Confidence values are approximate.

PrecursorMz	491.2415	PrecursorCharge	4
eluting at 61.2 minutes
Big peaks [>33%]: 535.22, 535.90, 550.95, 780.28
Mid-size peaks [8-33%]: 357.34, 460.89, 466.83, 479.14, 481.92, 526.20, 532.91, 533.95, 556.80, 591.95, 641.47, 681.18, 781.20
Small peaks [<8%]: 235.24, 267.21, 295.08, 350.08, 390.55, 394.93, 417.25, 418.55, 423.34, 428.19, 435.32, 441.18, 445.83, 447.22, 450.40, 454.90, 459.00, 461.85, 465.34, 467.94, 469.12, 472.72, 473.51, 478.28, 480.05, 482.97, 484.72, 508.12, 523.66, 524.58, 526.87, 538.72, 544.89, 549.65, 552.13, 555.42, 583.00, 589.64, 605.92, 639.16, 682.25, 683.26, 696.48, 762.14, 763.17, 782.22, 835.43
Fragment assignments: 835.43 -> y6; 535.22 -> y8++ +PH; 357.34 -> y8+++; 591.95 -> y9++ +I; 641.47 -> y10++ +V; 556.80 -> y13+++ +QEE; 295.08 -> b2 +FF; 423.34 -> b3 +Q; 681.18 -> b5 +EE; 780.28 -> b6 +V; 526.20 -> y8-H2O++; 267.21 -> a2; 682.25 -> b5 13C; 781.20 -> b6 13C
Interpretation: FFQEEVIPHHTEWEK[Label:13C(6)]
Confidence: 99%
PTMs: a heavy SILAC label on K15; Error: -2.3 ppm; Explained intensity: 45%; Backbone bonds with an ion: 6 of 14; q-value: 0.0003; Organism: Mus musculus; Measured neutral mass: 1960.937 Da

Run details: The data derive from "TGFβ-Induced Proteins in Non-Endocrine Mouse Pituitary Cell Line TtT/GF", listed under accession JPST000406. Origin (species): Mus musculus. Conditions of this sample: strain: TtT/GF; material: cultured cells; silac mix: vehicle (light) and TGFβ (heavy); fraction: fraction 5. Digest: trypsin. Acquisition instrument: LTQ Orbitrap. Fragment masses are of low resolution, good to about 0.5 m/z.